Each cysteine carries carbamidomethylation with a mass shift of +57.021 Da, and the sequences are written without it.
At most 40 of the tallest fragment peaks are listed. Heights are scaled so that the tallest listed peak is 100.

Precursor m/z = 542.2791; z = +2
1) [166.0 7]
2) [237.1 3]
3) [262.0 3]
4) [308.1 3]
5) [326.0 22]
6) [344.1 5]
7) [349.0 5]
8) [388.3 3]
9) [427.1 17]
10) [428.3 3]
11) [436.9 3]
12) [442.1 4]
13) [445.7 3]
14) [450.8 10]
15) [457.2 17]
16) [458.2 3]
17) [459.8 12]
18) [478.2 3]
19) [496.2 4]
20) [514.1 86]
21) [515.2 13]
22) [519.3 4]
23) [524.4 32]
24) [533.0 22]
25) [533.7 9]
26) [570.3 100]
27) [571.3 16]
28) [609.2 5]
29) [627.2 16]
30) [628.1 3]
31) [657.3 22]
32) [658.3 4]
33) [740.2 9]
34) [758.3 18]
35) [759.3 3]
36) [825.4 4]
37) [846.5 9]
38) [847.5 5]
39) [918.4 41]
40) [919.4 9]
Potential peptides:
1. KSQLLSTCF (prob. 99%)
Modified residues: only the fixed ones; Calculated mass: 1082.5430 Da; Share of listed intensity explained: 82%; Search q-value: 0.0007; Specificity: one end was not made by the enzyme; Order not shown by the fragments: K1-Q3
Explained peaks: 166.0 -> y1 +F, 326.0 -> y2 +C, 427.1 -> y3 +T, 514.1 -> y4 +S, 627.2 -> y5 +L, 740.2 -> y6 +L, 344.1 -> b3 +KSQ, 457.2 -> b4 +L, 570.3 -> b5 +L, 657.3 -> b6 +S, 758.3 -> b7 +T, 918.4 -> b8 +C, 459.8 -> b8²⁺, 308.1 -> y2-H2O, 496.2 -> y4-H2O, 609.2 -> y5-H2O, 533.0 -> parent-H2O²⁺, 428.3 -> y3 isotope, 458.2 -> b4 isotope, 515.2 -> y4 isotope, 571.3 -> b5 isotope, 628.1 -> y5 isotope, 658.3 -> b6 isotope, 759.3 -> b7 isotope, 919.4 -> b8 isotope

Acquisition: MS instrument: Orbitrap Fusion ETD | fragmentation: CID. Fragment masses are of low resolution, good to about 0.5 m/z. The peptides are synthetic standards.